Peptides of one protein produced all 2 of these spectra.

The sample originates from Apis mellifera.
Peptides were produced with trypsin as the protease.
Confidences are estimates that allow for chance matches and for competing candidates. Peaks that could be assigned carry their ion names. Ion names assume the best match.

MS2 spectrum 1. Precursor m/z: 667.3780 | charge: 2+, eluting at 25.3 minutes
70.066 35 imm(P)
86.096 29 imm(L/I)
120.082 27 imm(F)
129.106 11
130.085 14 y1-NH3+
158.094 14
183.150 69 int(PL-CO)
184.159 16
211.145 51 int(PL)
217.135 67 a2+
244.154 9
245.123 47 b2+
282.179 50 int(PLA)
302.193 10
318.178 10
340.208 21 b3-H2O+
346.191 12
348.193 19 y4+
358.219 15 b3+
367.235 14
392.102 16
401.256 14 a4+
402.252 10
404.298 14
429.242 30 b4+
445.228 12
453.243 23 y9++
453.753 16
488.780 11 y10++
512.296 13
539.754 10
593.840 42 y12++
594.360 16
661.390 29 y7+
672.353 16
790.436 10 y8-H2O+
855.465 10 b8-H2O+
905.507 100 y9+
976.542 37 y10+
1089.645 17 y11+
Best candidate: FPLAPFTVIGGSK
Posterior probability: 0.99
Next best: none close

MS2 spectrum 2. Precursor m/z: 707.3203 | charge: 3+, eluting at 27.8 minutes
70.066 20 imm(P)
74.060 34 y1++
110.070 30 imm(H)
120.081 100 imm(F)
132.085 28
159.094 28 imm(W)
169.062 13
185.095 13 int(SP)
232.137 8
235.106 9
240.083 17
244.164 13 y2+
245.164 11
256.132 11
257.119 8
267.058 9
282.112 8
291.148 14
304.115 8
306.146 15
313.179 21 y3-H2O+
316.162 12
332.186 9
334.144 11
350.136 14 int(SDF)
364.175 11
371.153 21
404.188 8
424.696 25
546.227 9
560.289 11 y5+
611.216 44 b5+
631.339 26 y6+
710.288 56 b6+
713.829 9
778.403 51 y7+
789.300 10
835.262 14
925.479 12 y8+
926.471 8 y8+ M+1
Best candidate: GDWHDVPWSDFFATQSPK
Posterior probability: 0.99
Next best: none close

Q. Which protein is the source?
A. 2-oxoglutarate dehydrogenase, mitochondrial (LOC413768, A0A7M7MNB4).

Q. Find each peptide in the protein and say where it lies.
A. FPLAPFTVIGGSK (223-235), GDWHDVPWSDFFATQSPK (619-636).

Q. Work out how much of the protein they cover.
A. 31 out of 1053 residues (3%).